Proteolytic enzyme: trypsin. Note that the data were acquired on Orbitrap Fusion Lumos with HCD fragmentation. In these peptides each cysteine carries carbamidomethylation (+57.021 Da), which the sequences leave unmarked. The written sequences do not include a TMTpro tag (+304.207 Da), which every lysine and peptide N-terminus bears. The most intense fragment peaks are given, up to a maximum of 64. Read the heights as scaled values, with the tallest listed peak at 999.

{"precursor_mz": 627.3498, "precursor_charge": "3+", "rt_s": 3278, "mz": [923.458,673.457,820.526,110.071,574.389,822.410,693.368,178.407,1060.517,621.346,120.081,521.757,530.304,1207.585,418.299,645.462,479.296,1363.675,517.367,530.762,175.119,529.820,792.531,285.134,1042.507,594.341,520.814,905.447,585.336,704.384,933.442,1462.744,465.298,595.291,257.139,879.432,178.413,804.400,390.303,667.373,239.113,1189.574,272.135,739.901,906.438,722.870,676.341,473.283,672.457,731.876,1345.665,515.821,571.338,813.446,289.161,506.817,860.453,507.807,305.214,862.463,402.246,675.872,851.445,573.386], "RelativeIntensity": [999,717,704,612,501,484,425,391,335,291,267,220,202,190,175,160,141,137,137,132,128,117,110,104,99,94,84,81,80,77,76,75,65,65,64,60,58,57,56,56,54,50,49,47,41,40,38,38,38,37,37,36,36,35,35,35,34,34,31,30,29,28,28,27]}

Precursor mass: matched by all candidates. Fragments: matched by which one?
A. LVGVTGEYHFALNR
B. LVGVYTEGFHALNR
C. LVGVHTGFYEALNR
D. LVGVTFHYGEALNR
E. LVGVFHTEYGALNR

Answer: E

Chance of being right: 99%
Interpreted peaks: 110.071 -> imm(H) | 120.081 -> imm(F) | 175.119 -> y1+ | 239.113 -> HT internal | 257.139 -> y5-NH3++ | 272.135 -> y2-NH3+ | 285.134 -> FH internal | 289.161 -> y2+ | 305.214 -> intact tag | 390.303 -> a1+ | 402.246 -> y3+ | 418.299 -> b1+ | 473.283 -> y4+ | 479.296 -> b6++ | 517.367 -> b2+ | 520.814 -> b7-H2O++ | 521.757 -> y9-H2O++ | 529.820 -> b7++ | 530.304 -> y5+ | 530.762 -> y9++ | 574.389 -> b3+ | 585.336 -> b8-H2O++ | 594.341 -> b8++ | 595.291 -> y10-H2O++ | 621.346 -> prec-H2O+++ | 645.462 -> a4+ | 673.457 -> b4+ | 675.872 -> b9++ | 676.341 -> y6-NH3+ | 693.368 -> y6+ | 704.384 -> b10++ | 722.870 -> y13-H2O++ | 731.876 -> y13++ | 739.901 -> b11++ | 792.531 -> a5+ | 804.400 -> y7-H2O+ | 820.526 -> b5+ | 822.410 -> y7+ | 905.447 -> y8-H2O+ | 906.438 -> y8-NH3+ | 923.458 -> y8+ | 1042.507 -> y9-H2O+ | 1060.517 -> y9+ | 1189.574 -> y10-H2O+ | 1207.585 -> y10+ | 1345.665 -> y12-H2O+ | 1363.675 -> y12+ | 1462.744 -> y13+